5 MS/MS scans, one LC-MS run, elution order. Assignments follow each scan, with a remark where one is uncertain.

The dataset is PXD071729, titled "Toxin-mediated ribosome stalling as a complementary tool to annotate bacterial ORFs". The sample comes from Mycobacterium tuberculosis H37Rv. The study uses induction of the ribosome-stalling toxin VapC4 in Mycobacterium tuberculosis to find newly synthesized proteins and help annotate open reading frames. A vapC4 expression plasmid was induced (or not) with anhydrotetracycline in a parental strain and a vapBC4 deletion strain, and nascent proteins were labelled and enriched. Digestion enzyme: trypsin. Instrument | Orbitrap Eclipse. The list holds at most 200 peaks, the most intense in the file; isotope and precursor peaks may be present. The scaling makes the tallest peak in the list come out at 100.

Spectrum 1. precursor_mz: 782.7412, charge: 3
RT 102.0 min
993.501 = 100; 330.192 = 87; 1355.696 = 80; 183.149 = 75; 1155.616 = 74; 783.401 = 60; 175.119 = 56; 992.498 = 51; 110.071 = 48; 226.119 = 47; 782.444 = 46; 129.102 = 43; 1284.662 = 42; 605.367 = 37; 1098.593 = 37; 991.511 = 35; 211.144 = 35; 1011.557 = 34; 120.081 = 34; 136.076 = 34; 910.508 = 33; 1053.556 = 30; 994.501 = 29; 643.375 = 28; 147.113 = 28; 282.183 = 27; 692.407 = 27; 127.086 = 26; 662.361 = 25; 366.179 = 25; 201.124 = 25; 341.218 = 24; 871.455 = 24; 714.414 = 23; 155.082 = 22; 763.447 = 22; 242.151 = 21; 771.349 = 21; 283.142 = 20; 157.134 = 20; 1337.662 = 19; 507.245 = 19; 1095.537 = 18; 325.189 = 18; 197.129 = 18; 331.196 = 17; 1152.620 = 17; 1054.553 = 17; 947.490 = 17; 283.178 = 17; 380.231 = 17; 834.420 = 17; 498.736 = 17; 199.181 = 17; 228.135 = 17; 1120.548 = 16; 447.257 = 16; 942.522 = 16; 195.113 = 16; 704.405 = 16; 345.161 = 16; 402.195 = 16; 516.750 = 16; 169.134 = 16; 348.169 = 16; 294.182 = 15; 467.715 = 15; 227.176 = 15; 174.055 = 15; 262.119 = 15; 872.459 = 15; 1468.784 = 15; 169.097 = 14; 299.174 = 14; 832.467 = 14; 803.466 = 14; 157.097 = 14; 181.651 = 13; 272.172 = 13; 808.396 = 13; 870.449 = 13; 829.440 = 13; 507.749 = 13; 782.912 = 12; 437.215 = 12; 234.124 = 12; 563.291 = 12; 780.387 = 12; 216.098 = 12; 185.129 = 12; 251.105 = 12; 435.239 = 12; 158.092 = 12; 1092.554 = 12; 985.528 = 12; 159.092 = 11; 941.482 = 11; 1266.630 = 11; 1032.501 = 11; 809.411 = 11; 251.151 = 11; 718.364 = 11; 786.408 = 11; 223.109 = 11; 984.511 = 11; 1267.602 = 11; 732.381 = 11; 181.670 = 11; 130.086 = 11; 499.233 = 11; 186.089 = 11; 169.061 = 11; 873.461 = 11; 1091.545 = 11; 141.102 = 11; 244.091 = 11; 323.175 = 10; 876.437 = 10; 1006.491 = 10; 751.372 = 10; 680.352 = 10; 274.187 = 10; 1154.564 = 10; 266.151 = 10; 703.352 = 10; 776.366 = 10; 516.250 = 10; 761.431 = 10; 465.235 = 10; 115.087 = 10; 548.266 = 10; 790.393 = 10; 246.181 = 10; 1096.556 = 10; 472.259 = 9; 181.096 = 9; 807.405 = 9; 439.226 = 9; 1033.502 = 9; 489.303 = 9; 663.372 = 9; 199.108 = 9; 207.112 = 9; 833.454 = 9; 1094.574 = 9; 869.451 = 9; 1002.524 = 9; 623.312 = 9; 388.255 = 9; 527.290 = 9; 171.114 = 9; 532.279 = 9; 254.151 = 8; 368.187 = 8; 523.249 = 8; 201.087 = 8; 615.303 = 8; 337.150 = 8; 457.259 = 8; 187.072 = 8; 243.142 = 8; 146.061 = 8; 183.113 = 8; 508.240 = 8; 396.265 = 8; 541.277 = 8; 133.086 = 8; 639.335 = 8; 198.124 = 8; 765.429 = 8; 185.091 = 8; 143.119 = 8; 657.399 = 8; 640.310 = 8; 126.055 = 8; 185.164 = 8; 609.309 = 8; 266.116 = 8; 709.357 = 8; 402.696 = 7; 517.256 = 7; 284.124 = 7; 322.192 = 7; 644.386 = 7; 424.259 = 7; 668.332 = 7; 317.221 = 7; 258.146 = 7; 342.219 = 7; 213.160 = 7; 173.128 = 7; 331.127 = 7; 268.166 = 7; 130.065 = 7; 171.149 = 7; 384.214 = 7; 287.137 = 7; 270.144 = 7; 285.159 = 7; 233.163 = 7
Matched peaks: 147.113 (y1+ +K), 246.181 (y2+ +V), 317.221 (y3+ +A), 388.255 (y4+ +A), 489.303 (y5+ +T), 704.405 (y7+ +NT), 803.466 (y8+ +V), 1053.556 (y10+ +SY), 527.290 (y10++), 1152.620 (y11+ +V), 262.119 (b2+ +AW[Trp->Kynurenin]), 771.349 (b6+), 498.736 (b9++ +PGA), 1095.537 (b10+ +V), 548.266 (b10++), 129.102 (y1-H2O+), 130.086 (y1-NH3+), 1006.491 (b19-H2O++), 1091.545 (b21-H2O++), 234.124 (a2+), 110.071 (H immonium), 136.076 (Y immonium), 159.092 (W immonium), 1054.553 (y10+ isotope)
Candidates: {"AW[Trp->Kynurenin]KDEHPGAVVVSYVNTTAAVK": 0.40, "EVHALAESHGMLQLDAPVSGGVK with an M+1 precursor": 0.05}

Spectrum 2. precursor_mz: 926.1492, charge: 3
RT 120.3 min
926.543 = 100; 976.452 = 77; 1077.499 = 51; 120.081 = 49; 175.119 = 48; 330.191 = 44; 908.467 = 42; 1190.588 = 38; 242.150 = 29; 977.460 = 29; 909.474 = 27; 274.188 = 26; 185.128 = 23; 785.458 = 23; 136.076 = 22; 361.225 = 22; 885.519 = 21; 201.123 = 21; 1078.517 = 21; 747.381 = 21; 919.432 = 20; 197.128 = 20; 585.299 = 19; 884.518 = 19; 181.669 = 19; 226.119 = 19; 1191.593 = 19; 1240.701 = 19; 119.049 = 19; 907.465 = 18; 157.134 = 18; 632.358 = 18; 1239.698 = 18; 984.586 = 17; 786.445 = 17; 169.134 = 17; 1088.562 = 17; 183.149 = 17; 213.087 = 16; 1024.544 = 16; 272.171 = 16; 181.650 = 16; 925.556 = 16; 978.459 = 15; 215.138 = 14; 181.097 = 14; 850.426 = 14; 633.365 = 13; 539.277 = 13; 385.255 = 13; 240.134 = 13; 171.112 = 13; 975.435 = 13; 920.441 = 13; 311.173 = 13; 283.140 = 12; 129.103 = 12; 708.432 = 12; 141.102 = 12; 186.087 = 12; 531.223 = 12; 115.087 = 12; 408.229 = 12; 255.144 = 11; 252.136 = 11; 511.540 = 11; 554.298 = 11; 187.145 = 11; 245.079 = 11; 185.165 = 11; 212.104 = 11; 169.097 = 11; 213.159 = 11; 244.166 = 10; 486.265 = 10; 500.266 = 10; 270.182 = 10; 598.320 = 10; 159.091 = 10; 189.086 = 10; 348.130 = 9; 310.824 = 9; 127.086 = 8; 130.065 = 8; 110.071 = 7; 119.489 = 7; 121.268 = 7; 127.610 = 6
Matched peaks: 175.119 (y1+ +R), 274.188 (y2+ +V), 632.358 (y5+ +NML), 747.381 (y6+ +D), 919.432 (y8+ +GD), 976.452 (y9+ +G), 1077.499 (y10+ +T), 1190.588 (y11+ +L), 185.128 (b2+ +LA), 242.150 (b3+ +G), 157.134 (a2+), 120.081 (F immonium), 633.365 (y5+ isotope), 920.441 (y8+ isotope), 977.460 (y9+ isotope), 978.459 (y9+ 2nd isotope), 1191.593 (y11+ isotope)
Candidates: {"LAGFPATVTDIGDTLILTGGDDNMLVR with an M+1 precursor": 0.90}

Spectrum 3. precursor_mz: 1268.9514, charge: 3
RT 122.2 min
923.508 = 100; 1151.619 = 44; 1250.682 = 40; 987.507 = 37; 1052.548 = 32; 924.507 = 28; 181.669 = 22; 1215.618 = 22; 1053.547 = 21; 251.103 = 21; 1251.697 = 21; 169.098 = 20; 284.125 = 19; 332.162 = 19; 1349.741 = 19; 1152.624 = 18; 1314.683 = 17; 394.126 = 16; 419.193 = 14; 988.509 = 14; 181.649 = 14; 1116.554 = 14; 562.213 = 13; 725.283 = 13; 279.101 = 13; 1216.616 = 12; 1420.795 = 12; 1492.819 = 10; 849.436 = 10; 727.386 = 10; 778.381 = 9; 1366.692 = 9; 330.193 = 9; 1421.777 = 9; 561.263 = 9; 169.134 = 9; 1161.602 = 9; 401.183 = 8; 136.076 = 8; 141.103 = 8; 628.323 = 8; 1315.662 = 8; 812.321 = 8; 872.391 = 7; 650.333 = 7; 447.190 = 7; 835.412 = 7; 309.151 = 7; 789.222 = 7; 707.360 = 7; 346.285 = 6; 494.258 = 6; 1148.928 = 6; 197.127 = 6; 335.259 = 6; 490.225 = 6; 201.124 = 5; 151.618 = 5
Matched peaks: 987.507 (y10+), 494.258 (y10++), 1116.554 (y11+ +E), 1215.618 (y12+ +V), 1314.683 (y13+ +V), 279.101 (b2+ +DY), 394.126 (b3+ +D), 562.213 (b5+ +PA), 725.283 (b6+ +Y), 812.321 (b7+ +S), 628.323 (y7-CH4SO+), 727.386 (y8-CH4SO+), 923.508 (y10-CH4SO+), 1052.548 (y11-CH4SO+), 1151.619 (y12-CH4SO+), 1420.795 (y15-CH4SO+), 251.103 (a2+), 284.125 (internal DPA), 332.162 (internal PAY), 419.193 (internal PAYS), 447.190 (internal YDPA), 136.076 (Y immonium), 924.507 (y10-CH4SO+ isotope), 988.509 (y10+ isotope), 1053.547 (y11-CH4SO+ isotope), 1152.624 (y12-CH4SO+ isotope), 1216.616 (y12+ isotope)
Candidates: {"DYDPAYSAAFEAQLAQHAGELAAVVVEPVVQGAGGM[Oxidation]R with an M+1 precursor": 0.90}

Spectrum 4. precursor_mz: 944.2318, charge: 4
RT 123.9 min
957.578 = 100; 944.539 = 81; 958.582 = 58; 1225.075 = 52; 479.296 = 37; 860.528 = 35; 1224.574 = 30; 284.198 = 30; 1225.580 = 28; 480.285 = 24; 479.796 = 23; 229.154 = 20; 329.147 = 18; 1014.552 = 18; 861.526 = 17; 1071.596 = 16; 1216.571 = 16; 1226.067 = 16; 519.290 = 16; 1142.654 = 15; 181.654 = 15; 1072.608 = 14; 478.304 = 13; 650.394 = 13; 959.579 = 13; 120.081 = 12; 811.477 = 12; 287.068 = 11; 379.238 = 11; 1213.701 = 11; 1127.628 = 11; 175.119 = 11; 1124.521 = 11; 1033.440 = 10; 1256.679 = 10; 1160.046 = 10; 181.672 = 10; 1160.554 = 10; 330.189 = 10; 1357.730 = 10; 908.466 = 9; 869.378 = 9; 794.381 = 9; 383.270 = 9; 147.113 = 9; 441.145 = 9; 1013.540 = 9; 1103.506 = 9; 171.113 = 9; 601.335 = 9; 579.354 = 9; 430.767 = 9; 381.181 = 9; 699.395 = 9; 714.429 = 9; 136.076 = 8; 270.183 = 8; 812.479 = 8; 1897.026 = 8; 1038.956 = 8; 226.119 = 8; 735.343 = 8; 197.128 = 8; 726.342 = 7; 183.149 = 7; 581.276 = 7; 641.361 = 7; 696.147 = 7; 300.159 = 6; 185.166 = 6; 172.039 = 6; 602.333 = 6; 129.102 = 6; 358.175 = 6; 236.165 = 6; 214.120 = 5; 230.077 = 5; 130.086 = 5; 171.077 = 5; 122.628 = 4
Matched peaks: 147.113 (y1+ +K), 480.285 (y4+ +YGI), 579.354 (y5+ +V), 650.394 (y6+ +A), 860.528 (y8+ +PL), 430.767 (y8++), 957.578 (y9+ +P), 479.296 (y9++), 1142.654 (y11+ +AN), 1213.701 (y12+ +A), 171.113 (b2+ +IG), 284.198 (b3+ +L), 383.270 (b4+ +V), 1124.521 (b22++), 1160.046 (b23++ +A), 1224.574 (b24++ +E), 129.102 (y1-H2O+), 130.086 (y1-NH3+), 214.120 (internal VN), 270.183 (internal GLV), 379.238 (internal PPLA), 478.304 (internal PPLAV), 601.335 (internal PLAVYG), 136.076 (Y immonium), 479.796 (y9++ isotope), 602.333 (internal PLAVYG isotope), 861.526 (y8+ isotope), 958.582 (y9+ isotope), 959.579 (y9+ 2nd isotope), 1160.554 (b23++ isotope), 1225.075 (b24++ isotope), 1225.580 (b24++ 2nd isotope)
Candidates: {"IGLVNDVYDDADQTLAAAHATAAEIAANPPLAVYGIK + a sodium ion in place of a proton (+21.982 Da) (site open)": 0.40}

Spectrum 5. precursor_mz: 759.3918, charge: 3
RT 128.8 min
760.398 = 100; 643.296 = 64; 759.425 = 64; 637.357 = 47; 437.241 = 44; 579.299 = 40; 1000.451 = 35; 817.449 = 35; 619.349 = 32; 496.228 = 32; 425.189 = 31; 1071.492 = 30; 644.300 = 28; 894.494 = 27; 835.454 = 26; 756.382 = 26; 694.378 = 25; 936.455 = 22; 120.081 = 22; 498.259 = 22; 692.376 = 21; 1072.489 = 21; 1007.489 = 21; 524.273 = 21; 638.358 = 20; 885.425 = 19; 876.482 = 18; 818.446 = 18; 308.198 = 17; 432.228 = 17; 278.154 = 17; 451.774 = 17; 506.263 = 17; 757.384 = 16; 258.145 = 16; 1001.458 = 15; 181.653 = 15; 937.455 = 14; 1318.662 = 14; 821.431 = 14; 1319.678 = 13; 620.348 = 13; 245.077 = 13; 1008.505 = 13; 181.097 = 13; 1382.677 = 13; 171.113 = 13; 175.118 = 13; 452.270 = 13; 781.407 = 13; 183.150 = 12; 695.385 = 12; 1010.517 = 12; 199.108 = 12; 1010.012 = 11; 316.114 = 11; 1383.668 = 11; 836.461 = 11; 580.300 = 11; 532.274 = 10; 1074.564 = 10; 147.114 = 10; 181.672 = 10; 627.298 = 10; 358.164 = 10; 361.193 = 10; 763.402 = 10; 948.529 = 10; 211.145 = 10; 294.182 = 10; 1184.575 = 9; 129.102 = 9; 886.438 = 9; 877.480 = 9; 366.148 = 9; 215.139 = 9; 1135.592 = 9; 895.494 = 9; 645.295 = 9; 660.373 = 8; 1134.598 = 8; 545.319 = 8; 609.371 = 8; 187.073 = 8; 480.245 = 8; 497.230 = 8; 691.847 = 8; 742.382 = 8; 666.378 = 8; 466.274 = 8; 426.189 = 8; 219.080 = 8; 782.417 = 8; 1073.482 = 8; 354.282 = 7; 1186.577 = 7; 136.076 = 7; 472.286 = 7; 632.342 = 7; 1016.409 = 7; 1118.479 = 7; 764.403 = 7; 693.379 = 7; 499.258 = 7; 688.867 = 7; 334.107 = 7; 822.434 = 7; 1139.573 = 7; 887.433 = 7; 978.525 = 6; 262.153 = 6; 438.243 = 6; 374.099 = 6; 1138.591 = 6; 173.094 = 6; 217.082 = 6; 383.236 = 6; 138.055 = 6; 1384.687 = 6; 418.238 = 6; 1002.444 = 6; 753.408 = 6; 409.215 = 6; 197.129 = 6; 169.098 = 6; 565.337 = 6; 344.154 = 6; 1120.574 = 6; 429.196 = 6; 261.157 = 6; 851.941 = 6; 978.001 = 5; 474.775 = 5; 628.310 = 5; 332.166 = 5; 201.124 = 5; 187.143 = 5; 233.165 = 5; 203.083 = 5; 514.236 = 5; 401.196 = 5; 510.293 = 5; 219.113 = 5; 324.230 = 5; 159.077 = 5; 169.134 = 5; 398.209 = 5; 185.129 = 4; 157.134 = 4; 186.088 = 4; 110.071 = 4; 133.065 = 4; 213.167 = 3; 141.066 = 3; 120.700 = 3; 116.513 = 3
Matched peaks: 147.114 (y1+ +K), 278.154 (y2+ +M), 425.189 (y3+ +M[Oxidation]), 496.228 (y4+ +A), 643.296 (y5+ +F), 756.382 (y6+ +I), 885.425 (y7+ +E), 1000.451 (y8+ +D), 1071.492 (y9+ +A), 1184.575 (y10+ +L), 1382.677 (y12+ +PT), 691.847 (y12++), 1010.012 (y18++), 258.145 (b3+ +SGL), 565.337 (b6+ +PPL), 694.378 (b7+ +E), 781.407 (b8+ +S), 894.494 (b9+ +I), 129.102 (y1-H2O+), 361.193 (y3-CH4SO+), 432.228 (y4-CH4SO+), 579.299 (y5-CH4SO+), 821.431 (y7-CH4SO+), 936.455 (y8-CH4SO+), 1007.489 (y9-CH4SO+), 1120.574 (y10-CH4SO+), 763.402 (b8-H2O+), 876.482 (b9-H2O+), 1138.591 (p++), 308.198 (internal LPP), 316.114 (internal ADE), 358.164 (internal DEI), 366.148 (internal FAM[Oxidation]), 429.196 (internal LADE), 437.241 (internal PPLE), 498.259 (internal PTLAD), 524.273 (internal PPLES), 627.298 (internal PTLADE), 637.357 (internal PPLESI), 120.081 (F immonium), 426.189 (y3+ isotope), 438.243 (internal PPLE isotope), 497.230 (y4+ isotope), 499.258 (internal PTLAD isotope), 580.300 (y5-CH4SO+ isotope), 638.358 (internal PPLESI isotope), 644.300 (y5+ isotope), 695.385 (b7+ isotope), 757.384 (y6+ isotope), 764.403 (b8-H2O+ isotope), 782.417 (b8+ isotope), 822.434 (y7-CH4SO+ isotope), 877.480 (b9-H2O+ isotope), 895.494 (b9+ isotope), 937.455 (y8-CH4SO+ isotope), 1001.458 (y8+ isotope), 1010.517 (y18++ isotope), 1072.489 (y9+ isotope)
Candidates: {"SGLPPLESIPTLADEIFAM[Oxidation]MK": 0.95, "SGLPPLESIPTLADEIFAMM[Oxidation]K": 0.05}